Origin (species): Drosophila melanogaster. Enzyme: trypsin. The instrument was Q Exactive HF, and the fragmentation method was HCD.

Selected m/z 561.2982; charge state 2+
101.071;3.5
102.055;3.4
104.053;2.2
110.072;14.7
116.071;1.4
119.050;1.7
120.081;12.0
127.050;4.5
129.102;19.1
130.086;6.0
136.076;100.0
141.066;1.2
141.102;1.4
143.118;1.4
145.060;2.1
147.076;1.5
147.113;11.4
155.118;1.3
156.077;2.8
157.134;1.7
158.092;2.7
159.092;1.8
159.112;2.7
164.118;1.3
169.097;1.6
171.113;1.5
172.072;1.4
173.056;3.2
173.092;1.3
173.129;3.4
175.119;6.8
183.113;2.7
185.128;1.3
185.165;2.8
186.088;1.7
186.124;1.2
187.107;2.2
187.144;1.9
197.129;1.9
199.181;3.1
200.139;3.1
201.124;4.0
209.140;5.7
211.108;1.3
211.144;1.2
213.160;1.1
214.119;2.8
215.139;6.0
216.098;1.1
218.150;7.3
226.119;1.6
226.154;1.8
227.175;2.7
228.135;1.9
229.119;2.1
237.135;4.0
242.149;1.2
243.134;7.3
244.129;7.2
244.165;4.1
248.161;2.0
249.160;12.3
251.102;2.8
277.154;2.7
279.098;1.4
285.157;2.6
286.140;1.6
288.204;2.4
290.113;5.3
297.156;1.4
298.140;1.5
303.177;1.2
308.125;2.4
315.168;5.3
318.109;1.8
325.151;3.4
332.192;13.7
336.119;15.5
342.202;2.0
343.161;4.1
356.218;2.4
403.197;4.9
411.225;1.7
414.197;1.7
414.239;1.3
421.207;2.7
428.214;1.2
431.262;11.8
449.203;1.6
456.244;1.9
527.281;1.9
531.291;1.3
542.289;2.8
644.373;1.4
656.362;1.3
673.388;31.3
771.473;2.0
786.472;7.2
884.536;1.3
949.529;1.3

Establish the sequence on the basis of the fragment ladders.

The precursor has m/z 561.2982 and charge 2+, which gives a neutral mass of 1120.582 Da.

y series, C-terminal end first, starting from the mass of water plus a proton (19.018):
y1 147.113: +128.095 = K
y2 218.150: +71.037 = A
y3 332.192: +114.042 = N
y4 431.262: +99.070 = V
y6 673.388: +242.126 = a gap that could be E + L/I, or K + N
y7 786.472: +113.084 = L/I
y8 949.529: +163.057 = Y
Final y -> MH+: 172.06 = a gap that could be D + G

The b series is read from the N-terminus and starts from a proton (1.007):
b2 173.056: +172.049 = a gap that could be D + G
b3 336.119: +163.063 = Y
b4 449.203: +113.084 = L/I

Partial sequence: [172.049]YL[242.126]VNAK. Read L as L or I.

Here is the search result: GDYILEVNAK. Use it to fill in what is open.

GD accounts for the 172.049 gap (calc. 172.048).
LE accounts for the 242.126 gap (calc. 242.127).
Its calculated mass is 1120.576 Da, and the precursor gives 1120.582.

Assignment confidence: almost certain, 99%
Peak assignments: 102.055 = imm. E, 129.102 = y1-H2O, 130.086 = y1-NH3, 136.076 = imm. Y, 145.060 = a2, 147.113 = y1, 158.092 = internal NA-CO, 173.056 = b2, 186.088 = internal NA, 186.124 = internal VN-CO, 199.181 = internal IL-CO, 200.139 = y2-H2O, 201.124 = y2-NH3, 211.108 = internal EV-H2O, 214.119 = internal VN, 215.139 = internal LE-CO, 218.150 = y2, 227.175 = internal IL, 229.119 = internal EV, 243.134 = internal LE, 249.160 = internal YI-CO, 251.102 = internal DY-CO, 277.154 = internal YI, 279.098 = internal DY, 285.157 = internal VNA, 308.125 = a3, 315.168 = y3-NH3, 318.109 = b3-H2O, 325.151 = internal EVN-H2O, 332.192 = y3, 336.119 = b3, 342.202 = internal LEV, 343.161 = internal EVN, 356.218 = internal ILE, 414.197 = internal EVNA, 414.239 = y4-NH3, 421.207 = a4, 431.262 = y4, 449.203 = b4, 456.244 = internal LEVN, 542.289 = y5-H2O, 656.362 = y6-NH3, 673.388 = y6, 786.472 = y7, 949.529 = y8